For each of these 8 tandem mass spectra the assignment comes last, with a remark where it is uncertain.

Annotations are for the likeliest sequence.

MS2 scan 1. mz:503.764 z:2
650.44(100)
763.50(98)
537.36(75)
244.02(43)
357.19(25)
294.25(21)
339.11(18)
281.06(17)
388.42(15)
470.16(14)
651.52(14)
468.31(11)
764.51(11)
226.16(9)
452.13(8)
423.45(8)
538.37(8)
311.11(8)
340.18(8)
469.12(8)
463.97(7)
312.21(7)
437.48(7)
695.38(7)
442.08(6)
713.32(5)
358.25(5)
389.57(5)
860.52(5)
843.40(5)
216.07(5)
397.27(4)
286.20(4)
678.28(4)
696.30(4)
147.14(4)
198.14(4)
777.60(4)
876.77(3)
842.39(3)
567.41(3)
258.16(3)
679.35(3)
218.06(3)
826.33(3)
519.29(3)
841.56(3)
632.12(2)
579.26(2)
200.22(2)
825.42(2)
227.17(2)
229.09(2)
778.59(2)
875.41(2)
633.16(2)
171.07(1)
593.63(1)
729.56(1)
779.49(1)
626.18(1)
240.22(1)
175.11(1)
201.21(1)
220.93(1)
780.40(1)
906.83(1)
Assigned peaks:
y_1: 147.14
y_2: 294.25
y_3: 423.45
y_4: 537.36
y_5: 650.44
y_6: 763.50
b_2: 244.02
b_3: 357.19
b_6: 713.32
b_7: 860.52
y_4-H2O: 519.29
b_2-H2O: 226.16
b_3-H2O: 339.11
b_5-NH3: 567.41
b_6-H2O: 695.38
b_7-H2O: 842.39
b_7-NH3: 843.40
a_2: 216.07
b_3 isotope: 358.25
y_4 isotope: 538.37
y_5 isotope: 651.52
y_6 isotope: 764.51
Assignment: N[+0.9840]QLINEFK, 0.50; NQ[+0.9840]LINEFK, 0.45
Taxon: Bacillus subtilis; Neutral mass: 1005.513 Da

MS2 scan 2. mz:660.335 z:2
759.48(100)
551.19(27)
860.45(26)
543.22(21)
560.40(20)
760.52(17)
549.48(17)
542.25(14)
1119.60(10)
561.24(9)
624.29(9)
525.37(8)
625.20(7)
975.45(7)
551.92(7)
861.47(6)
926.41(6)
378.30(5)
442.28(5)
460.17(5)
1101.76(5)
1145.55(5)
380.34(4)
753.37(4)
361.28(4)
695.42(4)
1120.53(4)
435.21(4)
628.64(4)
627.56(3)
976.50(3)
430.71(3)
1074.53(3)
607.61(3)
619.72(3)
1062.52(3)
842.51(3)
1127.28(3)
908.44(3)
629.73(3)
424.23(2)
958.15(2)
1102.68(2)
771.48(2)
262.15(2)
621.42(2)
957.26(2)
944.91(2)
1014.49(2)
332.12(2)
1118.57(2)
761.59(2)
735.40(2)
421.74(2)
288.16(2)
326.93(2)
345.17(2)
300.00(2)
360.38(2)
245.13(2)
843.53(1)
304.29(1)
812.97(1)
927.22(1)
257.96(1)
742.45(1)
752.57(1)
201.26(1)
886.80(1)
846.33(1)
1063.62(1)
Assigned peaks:
y_2: 288.16
y_3: 435.21
y_6: 759.48
y_6++: 380.34
y_7: 860.45
y_7++: 430.71
y_8: 975.45
y_9: 1062.52
y_10: 1119.60
y_10++: 560.40
b_5: 460.17
b_8: 771.48
b_11: 1145.55
y_7-H2O: 842.51
y_10-H2O++: 551.19
b_5-H2O: 442.28
b_6-H2O: 543.22
b_8-H2O: 753.37
b_10-H2O: 1014.49
y_6 isotope: 760.52
y_7 isotope: 861.47
y_8 isotope: 976.50
y_9 isotope: 1063.62
y_10 isotope: 1120.53
Assignment: SLGSN[+0.9840]TPINM[+15.9949]IR, 0.99
Mods: deamidation on N5 and oxidation on M10; Taxon: Bacillus subtilis; Neutral mass: 1318.655 Da

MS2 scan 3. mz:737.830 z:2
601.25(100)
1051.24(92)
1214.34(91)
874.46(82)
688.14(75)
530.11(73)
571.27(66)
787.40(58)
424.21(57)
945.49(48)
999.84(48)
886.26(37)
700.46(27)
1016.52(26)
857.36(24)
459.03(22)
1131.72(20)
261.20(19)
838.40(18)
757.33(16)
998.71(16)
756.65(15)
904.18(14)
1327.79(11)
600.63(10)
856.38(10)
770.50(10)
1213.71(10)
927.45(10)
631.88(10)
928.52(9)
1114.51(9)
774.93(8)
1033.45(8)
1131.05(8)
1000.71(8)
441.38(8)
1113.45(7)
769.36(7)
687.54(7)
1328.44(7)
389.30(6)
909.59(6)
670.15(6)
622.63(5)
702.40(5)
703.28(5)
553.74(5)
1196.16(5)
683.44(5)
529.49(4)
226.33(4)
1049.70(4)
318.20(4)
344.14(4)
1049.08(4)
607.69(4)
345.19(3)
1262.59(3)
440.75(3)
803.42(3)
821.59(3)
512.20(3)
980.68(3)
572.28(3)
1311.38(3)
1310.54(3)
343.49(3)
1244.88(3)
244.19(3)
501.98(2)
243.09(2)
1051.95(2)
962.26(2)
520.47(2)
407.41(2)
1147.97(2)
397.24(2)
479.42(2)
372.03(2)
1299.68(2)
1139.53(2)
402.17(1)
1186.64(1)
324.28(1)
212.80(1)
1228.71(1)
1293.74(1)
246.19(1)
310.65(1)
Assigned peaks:
y_2: 261.20
y_3: 424.21
y_4: 571.27
y_5: 700.46
y_6: 787.40
y_7: 874.46
y_8: 945.49
y_9: 1016.52
y_10: 1131.72
y_11: 1262.59
y_11++: 631.88
b_3: 344.14
b_4: 459.03
b_5: 530.11
b_6: 601.25
b_7: 688.14
b_9: 904.18
b_10: 1051.24
b_11: 1214.34
b_12: 1328.44
y_2-H2O: 243.09
y_2-NH3: 244.19
y_5-NH3: 683.44
y_6-H2O: 769.36
y_7-H2O: 856.38
y_7-NH3: 857.36
y_8-H2O: 927.45
y_10-H2O: 1113.45
y_10-NH3: 1114.51
b_5-H2O: 512.20
b_7-H2O: 670.15
b_8-H2O: 757.33
b_9-H2O: 886.26
b_10-H2O: 1033.45
b_12-H2O: 1310.54
b_12-NH3: 1311.38
y_4 isotope: 572.28
Assignment: [+27.9949]-LAMDAASSEFYNK, 0.90
Mods: formylation on the N-terminus; Taxon: Bacillus subtilis; Neutral mass: 1473.645 Da

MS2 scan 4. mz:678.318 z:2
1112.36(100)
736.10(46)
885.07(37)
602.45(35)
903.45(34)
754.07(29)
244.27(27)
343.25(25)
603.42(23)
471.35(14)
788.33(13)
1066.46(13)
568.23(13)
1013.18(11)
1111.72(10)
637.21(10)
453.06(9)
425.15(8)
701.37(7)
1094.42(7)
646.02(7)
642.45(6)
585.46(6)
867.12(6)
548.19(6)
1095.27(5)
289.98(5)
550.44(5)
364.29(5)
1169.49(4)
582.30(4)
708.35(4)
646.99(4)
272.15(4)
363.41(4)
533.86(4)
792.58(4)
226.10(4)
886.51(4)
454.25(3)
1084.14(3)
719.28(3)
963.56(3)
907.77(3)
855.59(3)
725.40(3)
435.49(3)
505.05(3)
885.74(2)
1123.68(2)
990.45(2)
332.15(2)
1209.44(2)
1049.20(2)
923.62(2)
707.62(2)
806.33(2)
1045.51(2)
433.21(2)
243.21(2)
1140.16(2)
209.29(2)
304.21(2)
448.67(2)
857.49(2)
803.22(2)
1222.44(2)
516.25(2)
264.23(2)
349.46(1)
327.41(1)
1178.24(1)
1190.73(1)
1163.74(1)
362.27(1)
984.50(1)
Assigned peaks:
y_2: 244.27
y_3: 343.25
y_4: 471.35
y_5: 602.45
y_6: 701.37
y_7: 788.33
y_8: 903.45
y_9: 1066.46
y_9++: 533.86
b_2: 289.98
b_3: 453.06
b_4: 568.23
b_6: 754.07
b_7: 885.07
b_8: 1013.18
b_9: 1112.36
b_10: 1209.44
y_2-H2O: 226.10
b_2-H2O: 272.15
b_5-H2O: 637.21
b_6-H2O: 736.10
b_9-H2O: 1094.42
a_3: 425.15
Assignment: [+27.9949]-FNYDSVMQVPK, 0.90
Mods: formylation on the N-terminus; Taxon: Bacillus subtilis; Neutral mass: 1354.621 Da

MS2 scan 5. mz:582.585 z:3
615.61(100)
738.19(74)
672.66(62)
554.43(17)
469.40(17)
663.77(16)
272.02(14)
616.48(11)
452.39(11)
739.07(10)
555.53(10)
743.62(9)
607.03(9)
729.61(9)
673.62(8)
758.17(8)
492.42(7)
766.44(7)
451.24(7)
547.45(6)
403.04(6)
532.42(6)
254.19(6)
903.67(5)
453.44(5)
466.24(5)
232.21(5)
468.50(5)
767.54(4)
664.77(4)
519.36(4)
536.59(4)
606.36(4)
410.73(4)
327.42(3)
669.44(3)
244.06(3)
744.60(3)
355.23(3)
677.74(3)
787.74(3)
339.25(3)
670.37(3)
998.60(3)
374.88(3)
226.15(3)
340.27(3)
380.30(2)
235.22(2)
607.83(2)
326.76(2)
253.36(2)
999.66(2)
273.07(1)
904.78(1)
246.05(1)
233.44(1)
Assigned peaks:
y_2: 232.21
y_6: 532.42
y_7: 669.44
y_8: 766.44
y_9: 903.67
y_9++: 452.39
y_12++: 615.61
y_13++: 672.66
y_14++: 738.19
y_16+++: 554.43
b_3: 272.02
b_3-H2O: 254.19
y_13-H2O++ or y_13-NH3++: 663.77
y_9 isotope: 904.78
Assignment: [+27.9949]-GSVMNPNDHPHGGGEGR, 0.85; another sequence or form, 0.15
Mods: formylation on the N-terminus; Taxon: Bacillus subtilis; Neutral mass: 1744.733 Da

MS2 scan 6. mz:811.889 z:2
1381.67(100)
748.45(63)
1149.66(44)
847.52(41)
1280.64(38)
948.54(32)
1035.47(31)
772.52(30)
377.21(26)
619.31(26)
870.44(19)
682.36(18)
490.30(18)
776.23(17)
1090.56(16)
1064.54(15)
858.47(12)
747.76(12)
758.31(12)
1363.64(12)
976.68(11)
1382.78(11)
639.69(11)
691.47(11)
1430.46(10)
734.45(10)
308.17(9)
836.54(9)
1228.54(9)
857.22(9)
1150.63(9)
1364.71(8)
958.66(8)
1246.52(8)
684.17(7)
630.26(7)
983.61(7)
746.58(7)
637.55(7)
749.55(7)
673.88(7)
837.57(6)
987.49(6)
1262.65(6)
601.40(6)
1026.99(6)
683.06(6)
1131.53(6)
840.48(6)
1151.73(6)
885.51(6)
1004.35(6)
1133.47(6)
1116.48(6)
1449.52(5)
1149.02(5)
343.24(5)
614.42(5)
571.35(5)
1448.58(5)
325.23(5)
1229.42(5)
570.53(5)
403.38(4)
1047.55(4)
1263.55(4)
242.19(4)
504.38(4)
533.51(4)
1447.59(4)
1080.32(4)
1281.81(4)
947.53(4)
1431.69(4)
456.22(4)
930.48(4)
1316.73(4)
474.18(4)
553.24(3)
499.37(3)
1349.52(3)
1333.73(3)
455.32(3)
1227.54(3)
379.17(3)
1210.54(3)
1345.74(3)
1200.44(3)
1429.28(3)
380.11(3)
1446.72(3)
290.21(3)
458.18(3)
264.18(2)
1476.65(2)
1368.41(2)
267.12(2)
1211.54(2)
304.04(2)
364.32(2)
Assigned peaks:
y_2: 290.21
y_3: 377.21
y_4: 490.30
y_5: 619.31
y_6: 748.45
y_7: 847.52
y_8: 948.54
y_9: 1035.47
y_10: 1149.66
y_11: 1280.64
y_12: 1381.67
y_12++: 691.47
b_2: 242.19
b_3: 343.24
b_10: 1133.47
b_12: 1333.73
y_5-H2O: 601.40
y_8-H2O: 930.48
y_10-H2O: 1131.53
y_11-H2O: 1262.65
y_12-H2O: 1363.64
y_12-H2O++: 682.36
b_3-H2O: 325.23
b_4-H2O: 456.22
b_5-NH3: 571.35
b_7-H2O: 758.31
b_8-NH3: 858.47
b_9-NH3: 987.49
b_10-NH3: 1116.48
b_11-H2O: 1228.54
b_12-NH3: 1316.73
y_6 isotope: 749.55
y_10 isotope: 1150.63
b_11-H2O isotope: 1229.42
y_11 isotope: 1281.81
y_12-H2O isotope: 1364.71
y_12 isotope: 1382.78
Assignment: LQTMNSTVEQ[+0.9840]LSDR, 0.99
Mods: deamidation on Q10; Taxon: Bacillus subtilis; Neutral mass: 1621.763 Da

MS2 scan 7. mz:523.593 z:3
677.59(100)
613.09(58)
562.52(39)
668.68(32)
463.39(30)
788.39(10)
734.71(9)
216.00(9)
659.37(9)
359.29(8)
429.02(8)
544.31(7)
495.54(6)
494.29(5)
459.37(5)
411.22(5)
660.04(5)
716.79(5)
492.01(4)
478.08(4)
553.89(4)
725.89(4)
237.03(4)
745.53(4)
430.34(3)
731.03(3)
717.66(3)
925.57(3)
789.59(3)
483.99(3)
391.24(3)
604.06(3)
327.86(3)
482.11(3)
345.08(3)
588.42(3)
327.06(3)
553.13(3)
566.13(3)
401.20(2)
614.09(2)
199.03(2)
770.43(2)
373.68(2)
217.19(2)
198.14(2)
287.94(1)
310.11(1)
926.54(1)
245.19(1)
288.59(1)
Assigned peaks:
y_3: 359.29
y_4: 430.34
y_5: 544.31
y_6: 659.37
y_7: 788.39
y_8: 925.57
y_8++: 463.39
y_10++: 562.52
y_11++: 613.09
y_12++: 677.59
y_13++: 734.71
b_3: 345.08
b_7++: 391.24
y_7-H2O: 770.43
b_2 or y_4++: 216.00
y_7 isotope: 789.59
y_8 isotope: 926.54
Assignment: TNQ[+0.9840]TVVHEDNAAIR, 0.95
Mods: deamidation on Q3; Taxon: Bacillus subtilis; Neutral mass: 1567.757 Da

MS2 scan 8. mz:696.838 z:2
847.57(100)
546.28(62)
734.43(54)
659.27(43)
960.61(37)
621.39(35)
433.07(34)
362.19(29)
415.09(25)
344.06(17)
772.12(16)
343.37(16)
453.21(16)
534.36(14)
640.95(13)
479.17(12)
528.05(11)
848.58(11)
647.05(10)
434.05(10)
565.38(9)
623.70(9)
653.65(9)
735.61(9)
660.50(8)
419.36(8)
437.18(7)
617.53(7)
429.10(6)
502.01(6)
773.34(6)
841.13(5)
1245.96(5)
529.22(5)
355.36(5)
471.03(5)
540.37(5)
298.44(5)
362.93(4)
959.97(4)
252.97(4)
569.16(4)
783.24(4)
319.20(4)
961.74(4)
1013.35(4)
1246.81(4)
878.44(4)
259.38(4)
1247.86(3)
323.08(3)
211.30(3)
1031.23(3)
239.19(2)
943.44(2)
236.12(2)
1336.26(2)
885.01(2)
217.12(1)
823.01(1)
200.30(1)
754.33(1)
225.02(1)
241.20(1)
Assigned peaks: none
Assignment: unassigned
Neutral mass: 1391.661 Da

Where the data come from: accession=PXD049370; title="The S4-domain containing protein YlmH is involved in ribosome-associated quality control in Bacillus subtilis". The biological source of the sample is Bacillus subtilis subsp. subtilis str. 168. Digested with trypsin. The mass spectrometer used for acquisition was Q Exactive Plus. Expect fragment mass errors of up to 0.5 m/z.